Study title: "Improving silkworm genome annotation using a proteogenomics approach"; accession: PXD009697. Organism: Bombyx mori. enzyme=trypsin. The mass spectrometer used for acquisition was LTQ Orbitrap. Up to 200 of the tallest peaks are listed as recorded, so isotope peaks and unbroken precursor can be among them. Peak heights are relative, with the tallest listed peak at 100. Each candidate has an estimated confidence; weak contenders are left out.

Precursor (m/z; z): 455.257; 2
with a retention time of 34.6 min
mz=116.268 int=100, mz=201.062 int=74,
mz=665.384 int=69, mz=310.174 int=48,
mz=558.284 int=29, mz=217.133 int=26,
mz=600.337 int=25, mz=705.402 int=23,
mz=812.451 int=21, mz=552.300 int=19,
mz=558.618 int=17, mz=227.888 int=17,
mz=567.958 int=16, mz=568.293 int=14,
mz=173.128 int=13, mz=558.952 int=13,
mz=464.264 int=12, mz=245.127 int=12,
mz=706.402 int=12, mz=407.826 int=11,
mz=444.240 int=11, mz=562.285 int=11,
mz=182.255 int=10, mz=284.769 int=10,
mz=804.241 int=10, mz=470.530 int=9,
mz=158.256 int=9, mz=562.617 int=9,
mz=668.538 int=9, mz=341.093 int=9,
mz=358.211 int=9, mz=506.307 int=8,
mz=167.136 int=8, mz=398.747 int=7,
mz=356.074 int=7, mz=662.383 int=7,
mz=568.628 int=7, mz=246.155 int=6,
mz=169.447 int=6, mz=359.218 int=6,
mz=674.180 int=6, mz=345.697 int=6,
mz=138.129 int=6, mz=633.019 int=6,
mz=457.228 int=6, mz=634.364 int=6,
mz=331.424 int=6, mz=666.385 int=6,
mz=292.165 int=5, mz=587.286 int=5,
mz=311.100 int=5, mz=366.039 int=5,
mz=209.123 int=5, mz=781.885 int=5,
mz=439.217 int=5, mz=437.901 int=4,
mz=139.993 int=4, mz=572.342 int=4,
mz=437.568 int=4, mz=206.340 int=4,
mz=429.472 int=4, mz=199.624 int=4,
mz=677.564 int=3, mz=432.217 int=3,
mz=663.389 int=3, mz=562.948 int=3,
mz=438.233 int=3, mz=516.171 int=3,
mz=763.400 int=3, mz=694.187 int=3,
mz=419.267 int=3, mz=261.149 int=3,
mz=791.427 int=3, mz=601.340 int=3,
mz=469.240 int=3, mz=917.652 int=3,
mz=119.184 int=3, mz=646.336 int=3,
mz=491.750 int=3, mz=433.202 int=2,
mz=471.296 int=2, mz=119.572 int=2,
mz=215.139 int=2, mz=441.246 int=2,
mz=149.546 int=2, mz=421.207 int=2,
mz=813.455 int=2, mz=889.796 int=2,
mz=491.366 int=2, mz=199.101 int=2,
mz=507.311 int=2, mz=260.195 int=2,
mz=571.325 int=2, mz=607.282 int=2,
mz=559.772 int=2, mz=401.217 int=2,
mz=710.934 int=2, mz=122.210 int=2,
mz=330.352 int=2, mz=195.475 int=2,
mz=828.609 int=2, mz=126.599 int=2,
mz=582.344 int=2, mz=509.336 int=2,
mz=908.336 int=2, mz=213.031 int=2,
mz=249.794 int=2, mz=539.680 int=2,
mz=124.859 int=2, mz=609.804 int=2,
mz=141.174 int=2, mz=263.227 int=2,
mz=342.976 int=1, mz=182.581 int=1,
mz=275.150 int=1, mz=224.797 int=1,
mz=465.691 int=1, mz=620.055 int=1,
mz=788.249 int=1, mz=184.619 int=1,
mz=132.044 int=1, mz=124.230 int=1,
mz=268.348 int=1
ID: PFILEYK, probability 0.99
Mods: none | Monoisotopic mass: 908.5008 Da | Intensity explained: 27% | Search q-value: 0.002 | Observed mass: 908.499 Da
Peaks accounted for: 217.133 -> a2; 245.127 -> b2; 292.165 -> y2-H2O; 310.174 -> y2; 358.211 -> b3; 421.207 -> y3-H2O; 439.217 -> y3; 471.296 -> b4; 552.300 -> y4; 572.342 -> a5; 600.337 -> b5; 601.340 -> b5 13C; 665.384 -> y5; 666.385 -> y5 13C; 763.400 -> b6; 812.451 -> y6; 813.455 -> y6 13C